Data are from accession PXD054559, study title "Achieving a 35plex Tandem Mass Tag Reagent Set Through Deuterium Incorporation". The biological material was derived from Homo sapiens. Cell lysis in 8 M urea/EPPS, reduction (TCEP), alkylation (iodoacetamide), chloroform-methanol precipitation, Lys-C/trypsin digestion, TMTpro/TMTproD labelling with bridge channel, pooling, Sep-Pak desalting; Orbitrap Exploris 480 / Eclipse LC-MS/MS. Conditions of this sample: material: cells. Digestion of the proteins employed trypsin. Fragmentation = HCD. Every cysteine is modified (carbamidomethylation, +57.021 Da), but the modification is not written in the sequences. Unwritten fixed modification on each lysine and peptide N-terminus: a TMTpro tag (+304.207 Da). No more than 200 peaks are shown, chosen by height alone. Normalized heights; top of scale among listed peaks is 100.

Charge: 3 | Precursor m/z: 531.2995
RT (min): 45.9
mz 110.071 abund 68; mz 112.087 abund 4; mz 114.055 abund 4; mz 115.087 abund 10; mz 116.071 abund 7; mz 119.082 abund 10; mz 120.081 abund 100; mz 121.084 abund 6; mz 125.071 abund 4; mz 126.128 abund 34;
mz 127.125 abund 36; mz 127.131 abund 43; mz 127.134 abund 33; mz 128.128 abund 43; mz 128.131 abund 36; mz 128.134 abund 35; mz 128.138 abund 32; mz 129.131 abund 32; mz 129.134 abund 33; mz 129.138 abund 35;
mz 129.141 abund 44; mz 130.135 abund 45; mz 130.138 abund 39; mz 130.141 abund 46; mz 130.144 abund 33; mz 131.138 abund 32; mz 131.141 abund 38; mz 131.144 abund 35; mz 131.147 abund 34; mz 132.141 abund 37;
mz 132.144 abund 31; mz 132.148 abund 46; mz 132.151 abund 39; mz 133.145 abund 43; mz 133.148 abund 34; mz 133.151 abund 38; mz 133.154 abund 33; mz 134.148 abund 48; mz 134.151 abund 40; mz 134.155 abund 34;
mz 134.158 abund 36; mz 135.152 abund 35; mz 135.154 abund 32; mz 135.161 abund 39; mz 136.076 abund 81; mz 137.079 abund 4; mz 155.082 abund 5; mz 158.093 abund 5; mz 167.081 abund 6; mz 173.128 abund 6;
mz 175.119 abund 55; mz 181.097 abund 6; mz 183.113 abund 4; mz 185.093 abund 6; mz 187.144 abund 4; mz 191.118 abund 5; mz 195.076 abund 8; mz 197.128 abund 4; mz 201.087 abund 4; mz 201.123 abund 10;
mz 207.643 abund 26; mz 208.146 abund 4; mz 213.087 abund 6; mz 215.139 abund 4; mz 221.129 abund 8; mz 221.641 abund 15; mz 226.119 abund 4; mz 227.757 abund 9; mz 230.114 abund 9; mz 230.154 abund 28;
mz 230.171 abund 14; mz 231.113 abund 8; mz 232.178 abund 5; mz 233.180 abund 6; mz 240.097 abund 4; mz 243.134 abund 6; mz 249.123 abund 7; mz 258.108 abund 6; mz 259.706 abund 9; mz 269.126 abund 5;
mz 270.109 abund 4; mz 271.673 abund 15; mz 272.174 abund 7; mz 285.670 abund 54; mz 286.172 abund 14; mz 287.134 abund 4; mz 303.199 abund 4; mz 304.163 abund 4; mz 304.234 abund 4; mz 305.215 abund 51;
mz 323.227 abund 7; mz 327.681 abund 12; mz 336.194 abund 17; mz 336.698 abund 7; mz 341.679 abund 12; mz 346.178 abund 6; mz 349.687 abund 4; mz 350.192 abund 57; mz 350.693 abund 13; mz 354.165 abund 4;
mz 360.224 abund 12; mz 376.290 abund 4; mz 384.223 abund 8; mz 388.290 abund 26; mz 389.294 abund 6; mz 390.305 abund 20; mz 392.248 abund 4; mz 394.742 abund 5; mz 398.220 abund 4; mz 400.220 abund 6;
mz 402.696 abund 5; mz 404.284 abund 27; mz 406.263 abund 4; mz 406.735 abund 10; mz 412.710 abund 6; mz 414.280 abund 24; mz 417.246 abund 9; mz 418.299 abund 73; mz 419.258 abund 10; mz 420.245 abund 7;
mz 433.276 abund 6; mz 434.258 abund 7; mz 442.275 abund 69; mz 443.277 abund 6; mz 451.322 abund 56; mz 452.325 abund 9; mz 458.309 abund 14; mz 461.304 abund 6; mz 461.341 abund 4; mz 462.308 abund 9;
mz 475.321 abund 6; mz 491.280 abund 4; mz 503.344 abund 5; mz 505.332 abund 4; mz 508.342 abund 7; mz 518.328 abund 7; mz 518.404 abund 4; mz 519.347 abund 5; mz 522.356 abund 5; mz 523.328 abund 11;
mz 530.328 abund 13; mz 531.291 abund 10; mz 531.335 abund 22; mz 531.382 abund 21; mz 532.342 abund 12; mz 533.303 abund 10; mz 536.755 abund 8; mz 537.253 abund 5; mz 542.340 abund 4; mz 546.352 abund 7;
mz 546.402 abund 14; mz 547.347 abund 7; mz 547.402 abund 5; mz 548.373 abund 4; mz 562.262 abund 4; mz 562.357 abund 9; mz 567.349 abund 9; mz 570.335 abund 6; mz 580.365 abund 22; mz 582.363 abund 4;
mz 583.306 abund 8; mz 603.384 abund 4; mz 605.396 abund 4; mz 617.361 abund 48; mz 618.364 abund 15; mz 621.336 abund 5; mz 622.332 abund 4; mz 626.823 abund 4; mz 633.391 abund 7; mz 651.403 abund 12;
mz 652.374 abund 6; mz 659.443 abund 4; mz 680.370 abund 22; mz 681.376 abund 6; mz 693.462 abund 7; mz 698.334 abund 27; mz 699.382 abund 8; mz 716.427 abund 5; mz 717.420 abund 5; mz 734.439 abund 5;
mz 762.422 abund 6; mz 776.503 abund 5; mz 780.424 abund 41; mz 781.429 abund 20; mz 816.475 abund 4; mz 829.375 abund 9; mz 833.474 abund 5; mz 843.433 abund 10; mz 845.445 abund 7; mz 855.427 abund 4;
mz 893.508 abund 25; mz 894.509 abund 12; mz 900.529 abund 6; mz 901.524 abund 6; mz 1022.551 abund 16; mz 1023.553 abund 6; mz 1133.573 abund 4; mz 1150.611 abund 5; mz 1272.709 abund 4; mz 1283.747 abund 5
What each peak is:
175.119  y1 +R
304.163  y2 +E
417.246  y3 +L
617.361  y5 +SL
780.424  y6 +Y
893.508  y7 +L
1022.551  y8 +E
1150.611  y9 +Q
442.275  b1 +H
221.641  b1^2
570.335  b2 +Q
285.670  b2^2
699.382  b3 +E
350.192  b3^2
406.735  b4^2 +L
158.093  y1-NH3
287.134  y2-NH3
400.220  y3-NH3
762.422  y6-H2O
1133.573  y9-NH3
341.679  b3-NH3^2
398.220  b4-NH3^2
414.280  a1
542.340  a2
110.071  immonium H
112.087  immonium R-NH3
136.076  immonium Y
305.215  tag ion
126.128  tag reporter
127.125  tag reporter
127.131  tag reporter
127.134  tag reporter
128.128  tag reporter
128.131  tag reporter
128.134  tag reporter
128.138  tag reporter
129.131  tag reporter
129.134  tag reporter
129.138  tag reporter
129.141  tag reporter
130.135  tag reporter
130.138  tag reporter
130.141  tag reporter
130.144  tag reporter
131.138  tag reporter
131.141  tag reporter
131.144  tag reporter
131.147  tag reporter
132.141  tag reporter
132.144  tag reporter
132.148  tag reporter
132.151  tag reporter
133.145  tag reporter
133.148  tag reporter
133.151  tag reporter
133.154  tag reporter
134.148  tag reporter
134.151  tag reporter
134.155  tag reporter
134.158  tag reporter
135.152  tag reporter
135.154  tag reporter
135.161  tag reporter
137.079  immonium Y iso1
286.172  b2^2 iso1
350.693  b3^2 iso1
443.277  b1 iso1
618.364  y5 iso1
781.429  y6 iso1
894.509  y7 iso1
1023.553  y8 iso1
Candidate peptides:
#1 HQELYSLLER 99%
PTMs: only the fixed ones
Chemical formula: C65[13C]7H115N17[15N]2O21
Matched intensity: 63%
Backbone bonds with an ion: 8 of 9
Source protein: Isoform 2 of MAU2 chromatid cohesion factor homolog (MAU2, Q9Y6X3-2)
Location: 39-48
Organism: Homo sapiens
Order taken from the database: S6-L7